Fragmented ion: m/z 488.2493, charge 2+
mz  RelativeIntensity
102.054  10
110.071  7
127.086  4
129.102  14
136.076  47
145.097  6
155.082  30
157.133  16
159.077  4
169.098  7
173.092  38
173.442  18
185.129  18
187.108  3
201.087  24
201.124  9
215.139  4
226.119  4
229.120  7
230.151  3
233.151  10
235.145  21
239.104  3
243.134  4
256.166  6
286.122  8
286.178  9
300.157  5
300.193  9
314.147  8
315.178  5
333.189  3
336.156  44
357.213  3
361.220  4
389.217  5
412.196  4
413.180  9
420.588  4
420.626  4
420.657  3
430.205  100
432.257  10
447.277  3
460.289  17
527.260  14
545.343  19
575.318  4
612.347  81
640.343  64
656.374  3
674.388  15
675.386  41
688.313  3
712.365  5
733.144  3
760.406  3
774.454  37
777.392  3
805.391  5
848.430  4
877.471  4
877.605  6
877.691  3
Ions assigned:
* 239.104 = y2+ +GY
* 336.156 = y3+ +P
* 315.178 = b3+ +RSA
* 430.205 = b4+ +D
* 527.260 = b5+ +P
* 640.343 = b6+ +L
* 412.196 = b4-H2O+
* 413.180 = b4-NH3+
* 777.392 = b8-NH3+
* 612.347 = a6+
* 136.076 = Imm-Y
Rank 1: RSADPLPGY, 0.98
Mods: none
Theoretical neutral mass: 974.4821 Da
Intensity explained: 42%
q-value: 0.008
Taxon: Homo sapiens
Observed mass: 974.484 Da
Residues the ladder does not order: R1-A3, G8-Y9
Likely also present: AEVELASRV (2+, m/z 487.27): b2+ 201.087, b3+ 300.157, y3+ 361.220, y4+ 432.257, y5+ 545.343, y6+ 674.388

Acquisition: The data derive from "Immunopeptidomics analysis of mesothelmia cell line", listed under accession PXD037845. Organism(s): Homo sapiens. Prep note: protease digestion skipped. The instrument in this experiment was Orbitrap Fusion.